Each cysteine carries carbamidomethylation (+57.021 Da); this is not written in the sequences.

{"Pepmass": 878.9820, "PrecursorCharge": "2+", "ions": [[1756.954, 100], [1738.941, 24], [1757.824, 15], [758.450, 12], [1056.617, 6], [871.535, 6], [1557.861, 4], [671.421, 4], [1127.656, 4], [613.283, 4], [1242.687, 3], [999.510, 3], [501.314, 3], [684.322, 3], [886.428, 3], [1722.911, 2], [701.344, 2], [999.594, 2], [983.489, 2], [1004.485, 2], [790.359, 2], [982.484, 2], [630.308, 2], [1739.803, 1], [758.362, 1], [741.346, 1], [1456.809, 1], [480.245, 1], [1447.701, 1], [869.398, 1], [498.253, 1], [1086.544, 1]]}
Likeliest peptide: QATK(+86.04)DAGQISGLNVLR - 0.90
Formula: C74H129N23O26
Theoretical neutral mass: 1755.9479 Da
Mass error: +0.9 ppm
Backbone bonds with an ion: 10 of 15
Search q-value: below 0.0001
Measured neutral mass: 1755.949 Da
Peak identities:
498.253,b_4-NH3
501.314,y_4
613.283,b_5-NH3
630.308,b_5
671.421,y_6
684.322,b_6-NH3
701.344,b_6
741.346,b_7-NH3
758.362,b_7
758.450,y_7
869.398,b_8-NH3
871.535,y_8
886.428,b_8
982.484,b_9-NH3
983.489,b_9-NH3 iso1
999.510,b_9
999.594,y_9
1056.617,y_10
1086.544,b_10
1127.656,y_11
1242.687,y_12
1456.809,y_13
1557.861,y_14
1756.954,prec

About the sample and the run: Sample origin: Mus musculus. Conditions of this sample: material: kidney. Protease: trypsin. The mass spectrometer used for acquisition was timsTOF Pro. The peak lists were processed by MaxQuant, which moves fragments of known charge to their 1+ m/z.